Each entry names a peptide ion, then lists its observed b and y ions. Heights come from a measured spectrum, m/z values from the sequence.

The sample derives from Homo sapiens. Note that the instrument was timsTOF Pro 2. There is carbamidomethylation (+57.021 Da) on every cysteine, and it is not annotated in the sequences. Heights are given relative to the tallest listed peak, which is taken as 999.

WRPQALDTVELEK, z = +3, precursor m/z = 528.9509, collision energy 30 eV
m/z 276.16 intensidad 734 <y2>
m/z 284.65 intensidad 999 <b4²⁺>
m/z 343.19 intensidad 548 <b2>
m/z 473.76 intensidad 966 <y8²⁺>
m/z 518.28 intensidad 460 <y4>
m/z 568.30 intensidad 683 <b4>
m/z 617.35 intensidad 818 <y5>
m/z 639.34 intensidad 813 <b5>
m/z 718.40 intensidad 576 <y6>
m/z 752.42 intensidad 372 <b6>
m/z 833.43 intensidad 595 <y7>
m/z 867.45 intensidad 572 <b7>
m/z 946.51 intensidad 302 <y8>
m/z 968.49 intensidad 479 <b8>

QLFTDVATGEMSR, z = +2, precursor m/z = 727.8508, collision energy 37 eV
m/z 579.26 intensidad 704 <y5>
m/z 605.29 intensidad 999 <b5>
m/z 680.30 intensidad 600 <y6>
m/z 704.36 intensidad 535 <b6>
m/z 751.34 intensidad 797 <y7>
m/z 850.41 intensidad 715 <y8>
m/z 1213.55 intensidad 726 <y11>

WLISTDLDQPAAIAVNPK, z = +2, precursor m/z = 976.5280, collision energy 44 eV
m/z 300.17 intensidad 830 <b2>
m/z 358.21 intensidad 666 <y3>
m/z 413.25 intensidad 410 <b3>
m/z 457.28 intensidad 224 <y4>
m/z 500.29 intensidad 349 <b4>
m/z 528.31 intensidad 562 <y5>
m/z 601.33 intensidad 999 <b5>
m/z 641.40 intensidad 840 <y6>
m/z 712.44 intensidad 879 <y7>
m/z 716.36 intensidad 906 <b6>
m/z 880.53 intensidad 590 <y9>
m/z 944.47 intensidad 339 <b8>
m/z 1008.58 intensidad 355 <y10>
m/z 1072.53 intensidad 720 <b9>
m/z 1123.61 intensidad 513 <y11>
m/z 1236.69 intensidad 284 <y12>
m/z 1311.66 intensidad 459 <b12>
m/z 1351.72 intensidad 519 <y13>
m/z 1495.78 intensidad 180 <b14>